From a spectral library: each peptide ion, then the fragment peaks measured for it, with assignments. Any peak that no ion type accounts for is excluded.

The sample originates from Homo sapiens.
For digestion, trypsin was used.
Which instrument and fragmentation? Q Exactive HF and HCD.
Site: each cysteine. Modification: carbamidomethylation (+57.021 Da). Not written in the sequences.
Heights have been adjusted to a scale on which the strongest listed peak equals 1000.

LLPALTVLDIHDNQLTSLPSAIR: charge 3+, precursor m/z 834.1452
1. 543.32 : 1000 = y5
2. 169.10 : 960 = internal-PA
3. 199.18 : 611 = a2
4. 844.49 : 590 = y8
5. 282.18 : 537 = internal-LPA
6. 141.10 : 492 = internal-PA-CO
7. 997.04 : 409 = y18++
8. 743.44 : 319 = y7
9. 1053.58 : 299 = y19++
10. 896.98 : 299 = y16++
11. 1137.63 : 291 = y21++
12. 782.93 : 279 = y14++
13. 726.38 : 264 = y13++
14. 957.57 : 249 = y9
15. 1451.76 : 235 = y13
16. 1314.70 : 225 = y12
17. 946.51 : 218 = y17++
18. 227.18 : 215 = b2
19. 383.23 : 202 = internal-PALT
20. 1089.60 : 201 = y20++ isotope
21. 175.12 : 181 = y1
22. 1199.67 : 179 = y11
23. 840.44 : 167 = y15++
24. 656.41 : 156 = y6
25. 1089.10 : 135 = y20++
26. 395.26 : 116 = b4
27. 482.30 : 115 = internal-PALTV
Posterior probability: 99%

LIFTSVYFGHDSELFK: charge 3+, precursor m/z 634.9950
1. 199.18 : 1000 = a2
2. 120.08 : 399 = imm(F)
3. 227.18 : 280 = b2
4. 136.08 : 260 = imm(Y)
5. 932.45 : 218 = y8
6. 1242.58 : 216 = y10
7. 1079.51 : 199 = y9
8. 147.11 : 147 = y1
9. 621.79 : 130 = y10++
10. 129.10 : 125 = y1-H2O
11. 294.18 : 121 = y2
12. 249.12 : 112 = internal-FT
13. 221.13 : 108 = internal-FT-CO
14. 875.42 : 97 = y7
15. 714.84 : 89 = y12++
16. 130.09 : 87 = y1-NH3
17. 839.40 : 86 = y14++ isotope
18. 738.37 : 78 = y6
19. 838.90 : 74 = y14++
20. 623.34 : 72 = y5
21. 231.11 : 71 = internal-FT-H2O
22. 263.14 : 67 = internal-VY
23. 765.87 : 66 = y13++ isotope
24. 765.37 : 61 = y13++
25. 540.26 : 58 = y9++
26. 671.33 : 47 = y11++
27. 1428.68 : 43 = y12
Posterior probability: 99%

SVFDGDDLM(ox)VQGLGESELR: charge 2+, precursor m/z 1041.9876
1. 860.45 : 1000 = y8
2. 690.34 : 878 = y6
3. 988.51 : 782 = y9
4. 1087.57 : 644 = y10
5. 159.11 : 448 = a2
6. 120.08 : 385 = imm(F)
7. 187.11 : 380 = b2
8. 1234.61 : 348 = y11
9. 504.28 : 320 = y4
10. 1170.61 : 260 = y11-CH4SO
11. 288.20 : 238 = y2
12. 175.12 : 223 = y1
13. 971.48 : 223 = y9-NH3
14. 803.42 : 179 = y7
15. 435.15 : 137 = internal-FDGD
16. 263.10 : 129 = internal-FD
17. 1283.70 : 126 = y12-CH4SO
18. 1347.69 : 125 = y12
19. 1634.77 : 109 = y15
20. 633.32 : 107 = y5
21. 1462.71 : 101 = y13
22. 718.27 : 98 = b7-H2O
23. 1398.72 : 93 = y13-CH4SO
24. 488.25 : 92 = internal-LM(ox)VQ
25. 970.50 : 91 = y9-H2O
26. 417.25 : 88 = y3
27. 334.18 : 85 = b3
Posterior probability: 99%